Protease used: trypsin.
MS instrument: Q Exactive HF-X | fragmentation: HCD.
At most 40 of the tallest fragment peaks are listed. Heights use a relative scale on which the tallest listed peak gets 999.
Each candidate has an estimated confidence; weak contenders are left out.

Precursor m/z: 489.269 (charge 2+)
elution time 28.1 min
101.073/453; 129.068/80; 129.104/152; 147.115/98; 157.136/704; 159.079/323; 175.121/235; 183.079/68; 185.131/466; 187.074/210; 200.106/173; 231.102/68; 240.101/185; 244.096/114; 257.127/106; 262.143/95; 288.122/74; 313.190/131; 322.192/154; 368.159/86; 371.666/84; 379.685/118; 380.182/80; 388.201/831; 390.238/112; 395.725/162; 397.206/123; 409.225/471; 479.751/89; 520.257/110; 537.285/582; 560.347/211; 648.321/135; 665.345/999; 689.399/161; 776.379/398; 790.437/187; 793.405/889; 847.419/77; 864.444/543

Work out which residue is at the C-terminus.
That is arginine (R).

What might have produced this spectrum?
LAQQQSFR
Match confidence: confident, 99%

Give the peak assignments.
175.121: y1, 322.192: y2, 409.225: y3, 537.285: y4, 665.345: y5, 793.405: y6, 397.206: y6^2, 864.444: y7, 185.131: b2, 313.190: b3, 520.257: y4-NH3, 648.321: y5-NH3, 776.379: y6-NH3, 388.201: y6-H2O^2, 847.419: y7-NH3, 157.136: a2, 200.106: int(AQ), 257.127: int(QQ), 101.073: immonium Q